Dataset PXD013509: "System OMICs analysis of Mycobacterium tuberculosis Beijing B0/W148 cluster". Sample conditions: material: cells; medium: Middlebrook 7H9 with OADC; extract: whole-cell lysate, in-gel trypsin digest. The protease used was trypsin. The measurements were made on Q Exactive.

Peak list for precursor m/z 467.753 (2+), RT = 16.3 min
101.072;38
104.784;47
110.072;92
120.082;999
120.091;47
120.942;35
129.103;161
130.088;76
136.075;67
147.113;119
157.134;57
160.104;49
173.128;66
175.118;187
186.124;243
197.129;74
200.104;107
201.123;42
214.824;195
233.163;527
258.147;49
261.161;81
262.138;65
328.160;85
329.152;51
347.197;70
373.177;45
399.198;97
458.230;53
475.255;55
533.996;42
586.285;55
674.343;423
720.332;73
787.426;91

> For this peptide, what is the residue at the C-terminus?
Lysine, i.e. K.

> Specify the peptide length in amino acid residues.
It contains 8 residues.

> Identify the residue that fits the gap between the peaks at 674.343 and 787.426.
With a residue mass of 113.084, leucine or isoleucine (L/I) matches the gap of 113.083.

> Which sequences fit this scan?
FLAQQAEK
ID confidence: 0.99

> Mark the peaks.
120.082 -> imm F, 233.163 -> a2, 674.343 -> y6, 129.103 -> y1-H2O, 147.113 -> y1, 200.104 -> AQ internal, 399.198 -> AQQA internal, 787.426 -> y7, 328.160 -> AQQ internal, 261.161 -> b2, 130.088 -> y1-NH3, 347.197 -> y3, 586.285 -> y5-NH3, 475.255 -> y4, 458.230 -> y4-NH3, 258.147 -> y2-H2O, 101.072 -> imm Q

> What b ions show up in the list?
b2.

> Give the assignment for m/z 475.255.
The ion y4 gives the peak at m/z 475.255; it corresponds to the last 4 residues (QAEK), charge 1+.